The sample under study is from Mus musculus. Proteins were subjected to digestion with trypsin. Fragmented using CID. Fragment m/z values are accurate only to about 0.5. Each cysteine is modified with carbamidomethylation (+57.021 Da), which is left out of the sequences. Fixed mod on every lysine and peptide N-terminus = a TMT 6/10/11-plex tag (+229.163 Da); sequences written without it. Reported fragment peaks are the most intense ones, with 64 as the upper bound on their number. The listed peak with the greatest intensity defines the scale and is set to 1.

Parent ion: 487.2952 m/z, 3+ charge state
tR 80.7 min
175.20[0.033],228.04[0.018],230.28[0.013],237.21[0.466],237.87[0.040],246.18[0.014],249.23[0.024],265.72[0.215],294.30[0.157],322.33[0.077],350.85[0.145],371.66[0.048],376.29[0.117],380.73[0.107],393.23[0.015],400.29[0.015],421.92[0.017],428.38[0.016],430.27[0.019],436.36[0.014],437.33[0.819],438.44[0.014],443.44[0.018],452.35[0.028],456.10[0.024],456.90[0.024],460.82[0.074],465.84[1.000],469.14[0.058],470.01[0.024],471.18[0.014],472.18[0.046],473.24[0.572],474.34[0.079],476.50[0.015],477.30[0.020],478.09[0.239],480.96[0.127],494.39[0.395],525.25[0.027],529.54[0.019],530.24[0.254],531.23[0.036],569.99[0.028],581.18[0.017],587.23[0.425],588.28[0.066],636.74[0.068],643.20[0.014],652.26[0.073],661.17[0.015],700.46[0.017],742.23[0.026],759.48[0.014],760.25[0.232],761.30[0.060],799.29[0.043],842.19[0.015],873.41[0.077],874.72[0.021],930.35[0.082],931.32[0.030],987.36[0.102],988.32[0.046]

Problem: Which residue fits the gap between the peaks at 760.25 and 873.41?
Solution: The difference is 113.16, which corresponds to leucine or isoleucine (L/I), residue mass 113.08.

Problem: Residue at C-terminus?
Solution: K, that is, lysine.

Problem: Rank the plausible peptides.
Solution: LCGTVLGGPK
Chance of being right: 0.99

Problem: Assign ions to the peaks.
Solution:
mz,ion
376.29,y1
473.24,y2
237.21,y2(2+)
530.24,y3
265.72,y3(2+)
587.23,y4
294.30,y4(2+)
350.85,y5(2+)
799.29,y6
760.25,b5
380.73,b5(2+)
873.41,b6
437.33,b6(2+)
930.35,b7
465.84,b7(2+)
987.36,b8
494.39,b8(2+)
371.66,b5-H2O(2+)
474.34,y2 13C
531.23,y3 13C
588.28,y4 13C
761.30,b5 13C
931.32,b7 13C
988.32,b8 13C

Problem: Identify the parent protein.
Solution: Cathepsin B (Ctsb, P10605), residues 58 to 67.

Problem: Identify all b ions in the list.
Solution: b5, b6, b7 and b8.

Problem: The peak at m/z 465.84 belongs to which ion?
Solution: m/z 465.84 is due to b7(2+), that is, the first 7 residues (LCGTVLG), charge 2+.

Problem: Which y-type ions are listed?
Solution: y1, y2, y3, y4, y5 and y6.